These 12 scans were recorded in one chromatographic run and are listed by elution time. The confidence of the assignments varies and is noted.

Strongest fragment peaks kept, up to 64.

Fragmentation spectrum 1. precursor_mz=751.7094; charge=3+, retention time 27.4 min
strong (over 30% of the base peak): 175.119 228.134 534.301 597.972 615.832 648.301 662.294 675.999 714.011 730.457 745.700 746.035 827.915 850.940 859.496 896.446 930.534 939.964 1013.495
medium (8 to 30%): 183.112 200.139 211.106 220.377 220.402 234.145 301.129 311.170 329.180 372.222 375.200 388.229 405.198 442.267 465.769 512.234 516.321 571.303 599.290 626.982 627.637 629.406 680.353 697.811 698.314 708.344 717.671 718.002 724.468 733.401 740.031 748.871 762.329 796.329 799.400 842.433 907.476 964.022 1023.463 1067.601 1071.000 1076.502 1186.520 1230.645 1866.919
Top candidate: LNFSHGTHEYHAETIKNVR [confident, 99%]
Modified residues: none
Molecular formula: C99H149N31O30
Precursor error: -1.0 ppm
Share of listed intensity explained: 70%
Neutral mass: 2252.106 Da
Fragment matches:
- y1+ +R, 175.119
- y3+ +NV, 388.229
- y4+ +K, 516.321
- y5+ +I, 629.406
- y6+ +T, 730.457
- y7+ +E, 859.496
- y8+ +A, 930.534
- y8++, 465.769
- y9+ +H, 1067.601
- y9++, 534.301
- y10+ +Y, 1230.645
- y10++, 615.832
- y11++ +E, 680.353
- y12++ +H, 748.871
- y13++ +T, 799.400
- y14++ +G, 827.915
- y15++ +H, 896.446
- y16++ +S, 939.964
- y17++ +F, 1013.495
- y17+++, 675.999
- y18+++ +N, 714.011
- b2+ +LN, 228.134
- b3+ +F, 375.200
- b5+ +SH, 599.290
- b9+, 1023.463
- b9++, 512.234
- b10+ +Y, 1186.520
- b11++ +H, 662.294
- b12++ +A, 697.811
- b13++ +E, 762.329
- b2-NH3+, 211.106
- a2+, 200.139
- precursor-H2O+++, 745.700
- precursor-NH3+++, 746.035
- int(YH), 301.129
- b12++ isotope, 698.314

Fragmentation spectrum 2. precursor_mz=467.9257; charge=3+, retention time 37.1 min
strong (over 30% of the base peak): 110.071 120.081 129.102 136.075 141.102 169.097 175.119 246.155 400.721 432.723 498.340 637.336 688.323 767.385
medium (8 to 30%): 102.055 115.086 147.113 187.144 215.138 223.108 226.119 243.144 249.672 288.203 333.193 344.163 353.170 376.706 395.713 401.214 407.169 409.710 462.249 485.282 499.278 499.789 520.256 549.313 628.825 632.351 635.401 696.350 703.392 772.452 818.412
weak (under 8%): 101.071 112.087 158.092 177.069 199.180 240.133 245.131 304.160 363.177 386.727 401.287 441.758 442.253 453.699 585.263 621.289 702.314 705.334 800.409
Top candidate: KGDRIAQLICER [probable, 90%]
Modified residues: none
Molecular formula: C58H104N20O18S
Precursor error: -0.4 ppm
Share of listed intensity explained: 21%
Neutral mass: 1400.755 Da
Fragment matches:
- y1+ +R, 175.119
- y2+ +E, 304.160
- y3+ +C, 407.169
- y4+ +I, 520.256
- y11++, 637.336
- b8++, 441.758
- y1-NH3+, 158.092
- y11-NH3++, 628.825
- b2-NH3+, 169.097
- b7-NH3++, 376.706
- precursor-NH3+++, 462.249
- imm(Q), 101.071
- imm(E), 102.055
- imm(R-NH3), 112.087
Apparently also in the isolation window: HLEHSTIIYEDPQHHPLLR (5+, m/z 467.84): y2+ 288.203, y3+ 401.287, y4+ 498.340, y5+ 635.401, b6+ 705.334, y6+ 772.452, b7+ 818.412

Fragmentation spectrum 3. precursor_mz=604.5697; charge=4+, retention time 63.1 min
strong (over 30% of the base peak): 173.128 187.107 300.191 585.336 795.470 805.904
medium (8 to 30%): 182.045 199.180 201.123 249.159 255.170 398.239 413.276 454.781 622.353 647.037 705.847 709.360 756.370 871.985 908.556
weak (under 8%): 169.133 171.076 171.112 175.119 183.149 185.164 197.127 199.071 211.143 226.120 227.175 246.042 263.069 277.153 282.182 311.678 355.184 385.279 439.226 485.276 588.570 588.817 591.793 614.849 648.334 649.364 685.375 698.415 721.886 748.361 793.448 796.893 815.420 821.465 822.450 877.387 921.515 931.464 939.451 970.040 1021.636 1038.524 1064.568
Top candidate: DM[Oxidation]VDPVTGDKLTDRDIIVLQR [probable, 90%]
Modified residues: oxidation on M2
Molecular formula: C102H175N29O36S
Precursor error: +0.9 ppm
Share of listed intensity explained: 10%
Neutral mass: 2414.250 Da
Fragment matches:
- y1+ +R, 175.119
- y10++, 614.849
- y14++, 821.465
- y15++ +T, 871.985
- y16++ +V, 921.515
- y17++ +P, 970.040
- y17+++, 647.037
- y18+++ +D, 685.375
- b2+ +DM[Oxidation], 263.069
- b2-CH4SO+, 199.071
- precursor-CH4SO++++, 588.570
- precursor-CH4SO++++ isotope, 588.817
Apparently also in the isolation window: SVILPLPQNVK (2+, m/z 604.37): b2+ 187.107, b3+ 300.191, b4+ 413.276, y5+ 585.336, y6+ 698.415, y7+ 795.470, y8+ 908.556, y9+ 1021.636

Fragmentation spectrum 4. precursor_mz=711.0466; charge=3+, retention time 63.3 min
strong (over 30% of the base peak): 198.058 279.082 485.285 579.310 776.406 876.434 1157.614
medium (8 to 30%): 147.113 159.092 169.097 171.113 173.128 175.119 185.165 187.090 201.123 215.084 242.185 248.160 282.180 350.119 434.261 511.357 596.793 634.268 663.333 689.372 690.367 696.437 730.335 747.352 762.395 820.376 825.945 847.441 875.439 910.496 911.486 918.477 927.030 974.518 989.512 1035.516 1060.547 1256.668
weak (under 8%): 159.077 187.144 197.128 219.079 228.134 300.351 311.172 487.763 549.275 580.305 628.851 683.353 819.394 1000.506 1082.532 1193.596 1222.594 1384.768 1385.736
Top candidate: MM[Oxidation]ANGILKVPAINVNDSVTK [possible, 50%]; alternatively M[Oxidation]MANGILKVPAINVNDSVTK [possible, 45%]
The fragments leave the site open.
Neutral mass: 2130.118 Da
Fragment matches for the first candidate:
- y1+ +K, 147.113
- y2+ +T, 248.160
- y4+ +SV, 434.261
- y6+ +ND, 663.333
- y7+ +V, 762.395
- y8+ +N, 876.434
- y9+ +I, 989.512
- y10+ +A, 1060.547
- y11+ +P, 1157.614
- y11++, 579.310
- y12+ +V, 1256.668
- y12++, 628.851
- y13+ +K, 1384.768
- y18++, 927.030
- b2+ +MM[Oxidation], 279.082
- b3+ +A, 350.119
- b6+ +NGI, 634.268
- b7+ +L, 747.352
- b8+ +K, 875.439
- b9+ +V, 974.518
- b9++, 487.763
- b2-CH4SO+, 215.084
- b7-CH4SO+, 683.353
- b7-NH3+, 730.335
- int(PA), 169.097
- int(GI), 171.113
- int(VT-CO), 173.128
- int(VP), 197.128
- int(VT), 201.123
- int(M[Oxidation]A), 219.079
- int(IN), 228.134
- int(LK), 242.185
- int(PAI), 282.180

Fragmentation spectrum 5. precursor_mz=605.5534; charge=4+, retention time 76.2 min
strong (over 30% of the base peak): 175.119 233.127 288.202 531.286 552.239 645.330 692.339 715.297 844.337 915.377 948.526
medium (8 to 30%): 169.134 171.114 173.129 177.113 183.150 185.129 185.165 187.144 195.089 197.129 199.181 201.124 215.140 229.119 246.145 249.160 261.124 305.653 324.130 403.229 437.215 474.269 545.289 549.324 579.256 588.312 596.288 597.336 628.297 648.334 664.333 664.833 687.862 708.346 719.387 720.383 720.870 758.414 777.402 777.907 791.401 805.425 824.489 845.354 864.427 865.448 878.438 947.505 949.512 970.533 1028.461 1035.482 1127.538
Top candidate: HGEIDYEAIVKLSDGFNGADLR [confident, 99%]
Modified residues: none
Molecular formula: C106H163N29O36
Precursor error: +1.2 ppm
Share of listed intensity explained: 49%
Neutral mass: 2418.184 Da
Fragment matches:
- y1+ +R, 175.119
- y2+ +L, 288.202
- y3+ +D, 403.229
- y4+ +A, 474.269
- y5+ +G, 531.286
- y6+ +N, 645.330
- b2+ +HG, 195.089
- b3+ +E, 324.130
- b4+ +I, 437.215
- b5+ +D, 552.239
- b6+ +Y, 715.297
- b7+ +E, 844.337
- b8+ +A, 915.377
- b9+ +I, 1028.461
- b10+ +V, 1127.538
- y6-NH3+, 628.297
- y13-NH3++, 687.862
- int(LS-CO), 173.129
- int(AI), 185.129
- int(LS), 201.124
- int(ID), 229.119

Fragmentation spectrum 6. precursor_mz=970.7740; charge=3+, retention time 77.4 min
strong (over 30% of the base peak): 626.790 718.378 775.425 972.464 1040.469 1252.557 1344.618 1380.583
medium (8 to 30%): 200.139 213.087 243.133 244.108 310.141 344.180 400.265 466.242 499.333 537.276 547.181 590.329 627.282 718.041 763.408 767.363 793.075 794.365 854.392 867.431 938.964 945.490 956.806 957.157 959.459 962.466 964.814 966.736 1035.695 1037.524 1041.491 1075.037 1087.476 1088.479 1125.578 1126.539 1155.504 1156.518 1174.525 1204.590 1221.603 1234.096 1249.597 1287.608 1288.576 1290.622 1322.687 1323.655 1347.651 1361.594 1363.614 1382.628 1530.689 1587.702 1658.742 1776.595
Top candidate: LERLESEDDSLGWGAPDWSTEAGFSR [confident, 99%]
Modified residues: none
Molecular formula: C126H184N34O46
Precursor error: -3.5 ppm
Share of listed intensity explained: 40%
Neutral mass: 2909.300 Da
Fragment matches:
- y4+, 466.242
- y5+ +A, 537.276
- y7+ +TE, 767.363
- y8+ +S, 854.392
- y9+ +W, 1040.469
- y10+ +D, 1155.504
- y11+ +P, 1252.557
- y11++, 626.790
- b2+ +LE, 243.133
- b8+, 972.464
- b9+ +D, 1087.476
- b10+ +S, 1174.525
- b11+ +L, 1287.608
- b12+ +G, 1344.618
- b13+ +W, 1530.689
- b14+ +G, 1587.702
- b14++, 794.365
- b15+ +A, 1658.742
- y13-NH3+, 1363.614
- b10-H2O+, 1156.518
- b9+ isotope, 1088.479

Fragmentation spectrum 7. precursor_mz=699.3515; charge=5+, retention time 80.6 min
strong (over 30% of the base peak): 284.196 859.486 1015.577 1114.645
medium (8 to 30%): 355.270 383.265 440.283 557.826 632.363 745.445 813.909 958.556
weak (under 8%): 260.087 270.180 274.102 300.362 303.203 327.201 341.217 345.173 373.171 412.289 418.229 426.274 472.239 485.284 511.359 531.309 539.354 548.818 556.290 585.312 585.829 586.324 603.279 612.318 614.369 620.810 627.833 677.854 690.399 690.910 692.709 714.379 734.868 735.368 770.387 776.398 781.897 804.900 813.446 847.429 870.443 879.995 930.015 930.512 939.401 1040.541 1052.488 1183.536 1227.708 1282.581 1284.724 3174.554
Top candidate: SGDIVMIQSEHTGAIDVLSADLESADLLGDHRK [probable, 90%]
Modified residues: none
Molecular formula: C147H242N42O54S
Precursor error: +0.3 ppm
Share of listed intensity explained: 11%
Neutral mass: 3491.721 Da
Fragment matches:
- y5+, 612.318
- y10++, 556.290
- y11++ +E, 620.810
- y13++ +DL, 734.868
- y15++ +SA, 813.909
- y16++ +L, 870.443
- b3+ +SGD, 260.087
- b4+ +I, 373.171
- b5+ +V, 472.239
- b6+ +M, 603.279
- b15++, 770.387
- y15-H2O++, 804.900
- a4+, 345.173
- y13++ isotope, 735.368
Apparently also in the isolation window: LGLVGVNLTLDGVK (2+, m/z 699.42): b3+ 284.196, y3+ 303.203, b4+ 383.265, y4+ 418.229, b5+ 440.283, y5+ 531.309, b6+ 539.354, y6+ 632.363, y7+ 745.445, y8+ 859.486, y9+ 958.556, y10+ 1015.577, y11+ 1114.645

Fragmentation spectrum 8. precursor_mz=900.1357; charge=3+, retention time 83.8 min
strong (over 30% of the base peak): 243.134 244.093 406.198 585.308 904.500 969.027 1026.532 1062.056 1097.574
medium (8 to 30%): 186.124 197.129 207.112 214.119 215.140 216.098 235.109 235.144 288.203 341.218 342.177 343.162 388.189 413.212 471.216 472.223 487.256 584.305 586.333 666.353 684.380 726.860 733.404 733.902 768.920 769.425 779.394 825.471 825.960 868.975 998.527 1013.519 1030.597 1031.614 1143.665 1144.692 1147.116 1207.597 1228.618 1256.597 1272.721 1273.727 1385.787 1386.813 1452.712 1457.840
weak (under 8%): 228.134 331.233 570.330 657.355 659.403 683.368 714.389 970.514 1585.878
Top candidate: ELYVAADEASIAPILAEAQAHFGRR [probable, 90%]
Modified residues: none
Molecular formula: C120H188N34O37
Precursor error: -0.8 ppm
Share of listed intensity explained: 43%
Neutral mass: 2697.385 Da
Fragment matches:
- y13++, 733.404
- y14++ +A, 768.920
- y15++ +I, 825.471
- y16++ +S, 868.975
- y17++ +A, 904.500
- y18++ +E, 969.027
- y19++ +D, 1026.532
- y20++ +A, 1062.056
- y21++ +A, 1097.574
- y22++ +V, 1147.116
- y23++ +Y, 1228.618
- b2+ +EL, 243.134
- b3+ +Y, 406.198
- b3-H2O+, 388.189
- b4-H2O+, 487.256
- a2+, 215.140
- y13++ isotope, 733.902
- y14++ isotope, 769.425

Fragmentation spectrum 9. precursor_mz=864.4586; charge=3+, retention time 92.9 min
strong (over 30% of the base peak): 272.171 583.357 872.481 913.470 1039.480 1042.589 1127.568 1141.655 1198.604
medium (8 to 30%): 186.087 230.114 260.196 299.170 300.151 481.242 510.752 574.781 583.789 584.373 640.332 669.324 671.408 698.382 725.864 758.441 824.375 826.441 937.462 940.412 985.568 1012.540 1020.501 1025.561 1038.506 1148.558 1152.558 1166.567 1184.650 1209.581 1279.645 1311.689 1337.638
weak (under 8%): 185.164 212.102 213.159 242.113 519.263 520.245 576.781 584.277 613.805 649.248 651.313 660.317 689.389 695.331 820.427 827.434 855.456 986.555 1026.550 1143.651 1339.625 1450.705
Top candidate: GTTEEMKYVLGQLVGLNSPNSILK [confident, 99%]
Modified residues: none
Molecular formula: C114H191N29O37S
Precursor error: -5.3 ppm
Share of listed intensity explained: 41%
Neutral mass: 2590.354 Da
Fragment matches:
- y2+ +LK, 260.196
- y6+, 671.408
- y7+ +S, 758.441
- y8+ +N, 872.481
- y9+ +L, 985.568
- y10+ +G, 1042.589
- y11+ +V, 1141.655
- b6+, 649.248
- b8+ +KY, 940.412
- b9+ +V, 1039.480
- b9++, 520.245
- b10+ +L, 1152.558
- b10++, 576.781
- b11+ +G, 1209.581
- b12+ +Q, 1337.638
- b12++, 669.324
- b13+ +L, 1450.705
- b13++, 725.864
- y8-NH3+, 855.456
- y10-NH3+, 1025.561
- b3-H2O+, 242.113
- b12-H2O++, 660.317
- int(LGQ), 299.170

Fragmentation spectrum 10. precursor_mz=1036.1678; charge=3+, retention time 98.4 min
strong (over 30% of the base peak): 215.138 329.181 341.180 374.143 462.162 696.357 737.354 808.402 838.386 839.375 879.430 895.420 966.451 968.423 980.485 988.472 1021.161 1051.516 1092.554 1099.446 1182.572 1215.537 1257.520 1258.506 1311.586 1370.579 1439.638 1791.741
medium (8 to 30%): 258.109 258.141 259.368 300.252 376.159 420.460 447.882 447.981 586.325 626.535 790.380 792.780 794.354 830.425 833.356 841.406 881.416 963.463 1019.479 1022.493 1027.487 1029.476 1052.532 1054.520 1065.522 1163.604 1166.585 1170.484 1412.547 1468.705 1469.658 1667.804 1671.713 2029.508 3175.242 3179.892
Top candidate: DIKEKLCYVALDFEQEMATAASSSSLEK [probable, 90%]
Modified residues: none
Molecular formula: C134H216N32O48S2
Precursor error: -2.3 ppm
Share of listed intensity explained: 33%
Neutral mass: 3105.482 Da
Fragment matches:
- y7+, 737.354
- y8+ +A, 808.402
- y9+ +A, 879.430
- y10+ +T, 980.485
- y11+ +A, 1051.516
- y12+ +M, 1182.572
- y13+ +E, 1311.586
- y14+ +Q, 1439.638
- b7+, 830.425
- b9+ +YV, 1092.554
- b10+ +A, 1163.604
- b12++ +LD, 696.357
- b14+ +FE, 1667.804
- y2-H2O+, 258.141
- y8-H2O+, 790.380
- y10-NH3+, 963.463
- b17-H2O++, 1019.479
Apparently also in the isolation window: TLNASDVLSAMEEMEFQR (2+, m/z 1035.98): b2+ 215.138, b3+ 329.181, y8+ 1099.446, y9+ 1170.484, y12+ 1469.658, y14+ 1671.713

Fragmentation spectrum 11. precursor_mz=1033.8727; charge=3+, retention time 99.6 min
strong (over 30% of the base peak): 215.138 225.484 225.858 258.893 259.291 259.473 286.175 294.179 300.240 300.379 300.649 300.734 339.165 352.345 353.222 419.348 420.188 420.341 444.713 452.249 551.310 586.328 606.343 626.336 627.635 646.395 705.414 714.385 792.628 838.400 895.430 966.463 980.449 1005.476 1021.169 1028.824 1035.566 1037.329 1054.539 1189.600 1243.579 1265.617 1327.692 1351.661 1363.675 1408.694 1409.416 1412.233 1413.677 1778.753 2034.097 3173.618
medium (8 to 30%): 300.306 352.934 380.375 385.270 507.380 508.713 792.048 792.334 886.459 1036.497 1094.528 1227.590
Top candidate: TIALNGVEDVRTVLEHYALEDDPLAAFK [possible, 60%]
Neutral mass: 3098.596 Da
Fragment matches:
- y2+ +FK, 294.179
- y6+, 646.395
- y9+ +EDD, 1005.476
- y11+ +AL, 1189.600
- y22++, 1265.617
- b2+ +TI, 215.138
- b3+ +A, 286.175
- b22++, 1227.590
- b9-H2O+, 895.430
- b12-H2O++, 626.336

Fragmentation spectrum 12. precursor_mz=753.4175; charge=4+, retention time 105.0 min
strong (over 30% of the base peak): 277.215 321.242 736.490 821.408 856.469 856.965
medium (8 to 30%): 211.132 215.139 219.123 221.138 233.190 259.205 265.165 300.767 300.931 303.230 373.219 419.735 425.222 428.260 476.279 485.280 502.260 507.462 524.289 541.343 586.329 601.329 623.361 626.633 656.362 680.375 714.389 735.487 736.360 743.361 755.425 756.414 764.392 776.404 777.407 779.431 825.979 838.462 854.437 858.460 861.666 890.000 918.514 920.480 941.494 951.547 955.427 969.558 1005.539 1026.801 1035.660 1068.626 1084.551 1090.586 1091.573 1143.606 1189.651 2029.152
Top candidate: KEVVEAVTIVETPPMVVVGIVGYVETPR [confident, 99%]
Modified residues: none
Molecular formula: C137H228N32O41S
Precursor error: -1.7 ppm
Share of listed intensity explained: 39%
Neutral mass: 3009.641 Da
Fragment matches:
- y3+ +TPR, 373.219
- y4+ +E, 502.260
- y5+ +V, 601.329
- y6+ +Y, 764.392
- y7+ +G, 821.408
- y8+ +V, 920.480
- y10+ +GI, 1090.586
- y11+ +V, 1189.651
- y16++, 856.965
- b6+, 656.362
- b7+ +V, 755.425
- b8+ +T, 856.469
- b9+ +I, 969.558
- b9++, 485.280
- b10+ +V, 1068.626
- y11-H2O++, 586.329
- b8-H2O+, 838.462
- b8-H2O++, 419.735
- b9-H2O+, 951.547
- b9-H2O++, 476.279
- int(PPMV), 425.222
- int(PPMVV), 524.289

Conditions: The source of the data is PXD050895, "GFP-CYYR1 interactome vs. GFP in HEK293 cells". Organism: Homo sapiens. GFP-Trap pull-down from transfected HEK293 lysates, on-bead trypsin/LysC digestion, C18 StageTip desalting; nanoLC (50 cm C18, 91 min gradient) on Q Exactive HF-X, data-dependent top-20 HCD, label-free quantification. Recorded for this sample: strain: HEK293; material: cell lysate; extract: GFP-Trap affinity pull-down. Digestion: trypsin. Measured on Q Exactive HF-X (HCD).